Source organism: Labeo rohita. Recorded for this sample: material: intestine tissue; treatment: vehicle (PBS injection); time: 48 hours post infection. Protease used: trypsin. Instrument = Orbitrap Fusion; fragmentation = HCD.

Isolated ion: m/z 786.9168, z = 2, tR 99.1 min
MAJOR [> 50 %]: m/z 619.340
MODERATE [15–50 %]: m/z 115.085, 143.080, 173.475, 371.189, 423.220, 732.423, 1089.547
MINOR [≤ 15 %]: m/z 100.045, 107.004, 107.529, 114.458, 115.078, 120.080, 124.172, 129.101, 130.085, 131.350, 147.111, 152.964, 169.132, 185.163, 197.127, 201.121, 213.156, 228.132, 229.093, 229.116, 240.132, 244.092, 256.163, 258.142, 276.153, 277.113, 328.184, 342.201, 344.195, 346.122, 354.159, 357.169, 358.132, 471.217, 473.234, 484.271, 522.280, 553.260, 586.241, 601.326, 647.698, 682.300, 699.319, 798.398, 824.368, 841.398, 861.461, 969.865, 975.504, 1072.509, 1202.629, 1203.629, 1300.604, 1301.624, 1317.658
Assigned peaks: 147.111 = y1 +K, 276.153 = y2 +E, 423.220 = y3 +F, 619.340 = y5 +PV, 732.423 = y6 +I, 861.461 = y7 +E, 975.504 = y8 +N, 1089.547 = y9 +N, 1202.629 = y10 +L, 1317.658 = y11 +D, 143.080 = b1 +(+43.01)-V, 256.163 = b2 +I, 371.189 = b3 +D, 484.271 = b4 +L, 841.398 = b7 +NNE, 129.101 = y1-H2O, 130.085 = y1-NH3, 258.142 = y2-H2O, 601.326 = y5-H2O, 824.368 = b7-NH3, 115.085 = a1, 169.132 = PV-CO internal, 197.127 = PV internal, 201.121 = ID-CO internal, 228.132 = LN internal, 229.093 = NN internal, 229.116 = ID internal, 244.092 = NE internal, 342.201 = IDL internal, 344.195 = PVF internal, 358.132 = NNE internal, 471.217 = LNNE internal, 473.234 = PVFE internal, 120.080 = Imm-F
Interpretation: (+43.01)-VIDLNNEIPVFEK (confidence 80%)
Observed mass: 1571.819 Da